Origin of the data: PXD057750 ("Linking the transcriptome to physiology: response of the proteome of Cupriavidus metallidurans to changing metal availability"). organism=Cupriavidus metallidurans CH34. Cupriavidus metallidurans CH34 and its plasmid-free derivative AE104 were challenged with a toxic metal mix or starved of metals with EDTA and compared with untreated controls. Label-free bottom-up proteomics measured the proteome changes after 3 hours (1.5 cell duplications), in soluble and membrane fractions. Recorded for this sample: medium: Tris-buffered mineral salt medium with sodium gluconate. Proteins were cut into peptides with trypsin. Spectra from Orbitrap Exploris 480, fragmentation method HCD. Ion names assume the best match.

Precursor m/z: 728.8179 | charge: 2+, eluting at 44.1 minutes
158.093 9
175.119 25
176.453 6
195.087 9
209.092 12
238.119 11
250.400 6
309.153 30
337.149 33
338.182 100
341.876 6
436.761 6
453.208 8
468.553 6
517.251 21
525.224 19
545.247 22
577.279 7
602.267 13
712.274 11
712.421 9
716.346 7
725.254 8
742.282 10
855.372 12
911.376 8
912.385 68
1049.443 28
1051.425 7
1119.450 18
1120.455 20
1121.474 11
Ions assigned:
ion	m/z
y1	175.119
y2	338.182
y3	453.208
y5	742.282
y6	855.372
y7	912.385
y8	1049.443
y8^2	525.224
b2	209.092
b4	337.149
b6	545.247
b7	602.267
b11	1119.450
y1-NH3	158.093
y5-NH3	725.254
a3	238.119
a4	309.153
a6	517.251
int HG	195.087
b11 M+1	1120.455
Top hit: (-17.03)-QPGAAHGLC(+57.02)EDYR
Posterior probability: 99%
PTMs: cyclisation to pyroglutamate on the N-terminus and carbamidomethylation on C9 | Chemical formula: C61H89N19O21S | Precursor mass error: +0.8 ppm | Explained intensity: 84% | Cleavages seen: 9 of 12 | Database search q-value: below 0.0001 | From protein: Haloacetate dehalogenase H-1 (dehH1, Q1LRY8) | Location: 200-212 | Species: Cupriavidus metallidurans | Neutral mass: 1455.621 Da